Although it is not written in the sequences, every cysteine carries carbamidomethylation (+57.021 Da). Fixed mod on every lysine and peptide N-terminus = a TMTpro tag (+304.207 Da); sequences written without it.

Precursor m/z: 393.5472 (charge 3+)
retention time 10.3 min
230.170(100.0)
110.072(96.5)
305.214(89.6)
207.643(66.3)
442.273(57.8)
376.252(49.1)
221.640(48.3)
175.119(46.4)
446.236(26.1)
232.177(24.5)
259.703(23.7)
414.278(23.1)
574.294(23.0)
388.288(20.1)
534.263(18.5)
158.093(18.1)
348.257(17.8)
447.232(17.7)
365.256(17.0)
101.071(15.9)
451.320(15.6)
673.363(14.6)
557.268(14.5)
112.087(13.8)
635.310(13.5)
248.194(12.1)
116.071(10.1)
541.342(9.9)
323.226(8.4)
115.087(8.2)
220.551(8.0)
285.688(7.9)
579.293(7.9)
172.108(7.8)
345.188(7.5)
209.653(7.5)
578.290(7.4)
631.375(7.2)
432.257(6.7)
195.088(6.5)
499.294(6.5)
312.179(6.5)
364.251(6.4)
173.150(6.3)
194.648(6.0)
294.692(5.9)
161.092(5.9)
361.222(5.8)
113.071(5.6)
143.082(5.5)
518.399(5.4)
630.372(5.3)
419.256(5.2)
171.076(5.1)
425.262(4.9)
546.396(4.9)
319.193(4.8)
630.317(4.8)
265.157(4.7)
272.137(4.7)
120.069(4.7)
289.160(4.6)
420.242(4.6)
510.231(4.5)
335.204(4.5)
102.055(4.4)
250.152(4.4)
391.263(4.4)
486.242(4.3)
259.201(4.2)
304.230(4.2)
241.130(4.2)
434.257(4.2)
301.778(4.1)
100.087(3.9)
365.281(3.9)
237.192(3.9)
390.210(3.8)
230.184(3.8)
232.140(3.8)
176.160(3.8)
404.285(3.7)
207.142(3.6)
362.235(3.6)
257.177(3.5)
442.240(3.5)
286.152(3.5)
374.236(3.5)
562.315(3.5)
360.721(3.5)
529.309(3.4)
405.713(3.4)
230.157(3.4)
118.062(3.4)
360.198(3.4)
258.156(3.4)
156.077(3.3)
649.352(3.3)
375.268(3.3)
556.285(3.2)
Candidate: HVQTSM[Oxidation]R - 75%
Precursor neutral mass: 1177.620 Da
Peak labels: 101.07 Q immonium | 110.07 H immonium | 112.09 R-17 immonium | 158.09 y1-17 | 175.12 y1 | 221.64 b1^2+ | 258.16 y2-64 | 305.21 cleaved tag | 335.20 b3^2+ | 345.19 y3-64 | 414.28 a1 | 420.24 b5-18^2+ | 442.27 b1 | 446.24 y4-64 | 510.23 y4 | 541.34 b2 | 574.29 y5-64 | 673.36 y6-64

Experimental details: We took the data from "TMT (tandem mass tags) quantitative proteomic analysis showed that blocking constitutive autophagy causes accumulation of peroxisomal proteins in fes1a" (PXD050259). Organism of origin: Arabidopsis thaliana. Sample details: material: seedlings; medium: MS solid medium. Proteolysis: trypsin. Instrument: Q Exactive HF (fragmentation by HCD).